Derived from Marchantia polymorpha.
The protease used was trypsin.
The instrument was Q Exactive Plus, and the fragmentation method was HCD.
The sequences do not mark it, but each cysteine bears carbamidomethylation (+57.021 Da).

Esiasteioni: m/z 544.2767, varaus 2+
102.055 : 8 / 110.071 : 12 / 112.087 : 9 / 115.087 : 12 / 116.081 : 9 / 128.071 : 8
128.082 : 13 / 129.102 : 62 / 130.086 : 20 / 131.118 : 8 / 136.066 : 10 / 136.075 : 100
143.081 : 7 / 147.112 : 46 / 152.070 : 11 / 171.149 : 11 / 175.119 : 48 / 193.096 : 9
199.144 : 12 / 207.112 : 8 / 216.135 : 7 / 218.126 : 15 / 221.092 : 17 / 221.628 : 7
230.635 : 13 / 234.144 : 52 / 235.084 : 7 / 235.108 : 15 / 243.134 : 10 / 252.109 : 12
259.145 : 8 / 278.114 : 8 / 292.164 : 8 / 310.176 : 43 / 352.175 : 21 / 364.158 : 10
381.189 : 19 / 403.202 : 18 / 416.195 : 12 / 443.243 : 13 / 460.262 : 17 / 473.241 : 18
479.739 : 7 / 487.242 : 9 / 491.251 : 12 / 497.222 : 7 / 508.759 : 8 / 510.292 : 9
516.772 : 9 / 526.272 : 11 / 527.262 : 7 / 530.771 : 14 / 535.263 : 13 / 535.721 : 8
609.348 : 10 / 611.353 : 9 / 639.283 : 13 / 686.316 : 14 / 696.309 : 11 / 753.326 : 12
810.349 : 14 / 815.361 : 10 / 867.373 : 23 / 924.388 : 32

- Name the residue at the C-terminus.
  It is arginine (R).

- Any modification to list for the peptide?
  None.

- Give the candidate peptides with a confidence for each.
  AALEAGDRER - very high

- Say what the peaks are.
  {"y1": 175.119, "y3": 460.262, "y6++": 352.175, "y8++": 473.241, "y9++": 508.759, "b2": 143.081, "y6-NH3": 686.316, "y7-NH3": 815.361, "a2": 115.087, "imm. E": 102.055, "imm. R-NH3": 112.087}